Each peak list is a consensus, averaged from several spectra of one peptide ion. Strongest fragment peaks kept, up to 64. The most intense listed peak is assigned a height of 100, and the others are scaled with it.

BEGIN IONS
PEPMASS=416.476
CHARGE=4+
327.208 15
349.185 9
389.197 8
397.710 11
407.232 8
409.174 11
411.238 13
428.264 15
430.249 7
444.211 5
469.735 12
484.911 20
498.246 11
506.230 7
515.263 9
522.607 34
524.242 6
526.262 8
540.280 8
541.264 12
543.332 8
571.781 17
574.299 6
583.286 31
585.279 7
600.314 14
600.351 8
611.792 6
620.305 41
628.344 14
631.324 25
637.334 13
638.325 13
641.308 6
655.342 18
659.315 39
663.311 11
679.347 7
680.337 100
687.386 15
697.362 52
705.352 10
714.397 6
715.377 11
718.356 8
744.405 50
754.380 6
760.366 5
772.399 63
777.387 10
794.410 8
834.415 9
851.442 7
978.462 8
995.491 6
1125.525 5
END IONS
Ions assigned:
y(3) 428.264
y(5) 600.314
y(6) 697.362
y(6)^2 349.185
y(7) 794.410
y(7)^2 397.710
y(8) 851.442
y(9)^2 469.735
y(10) 995.491
y(10)^2 498.246
y(11)^2 571.781
y(12)^2 620.305
y(14)^3 484.911
y(15)^3 522.607
y(3)-17 411.238
y(4)-17 526.262
y(5)-17 583.286
y(6)-18 679.347
y(6)-17 680.337
y(7)-17 777.387
y(7)-17^2 389.197
y(8)-17 834.415
y(10)-17 978.462
y(11)-17 1125.525
y(12)-17^2 611.792
y(14)-17^2 718.356
b(4)-17 407.232
internal-LGR 327.208
Shortlist:
- PLGRPFGSGPPGDRPR, 0.99
PTMs: none
Chemical formula: C73H115N25O20
Cleavages seen: 11 of 15
Order taken from the database: G3-R4, G12-D13, R14-R16

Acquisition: Origin (species): Zea mays. Fragmented using CID.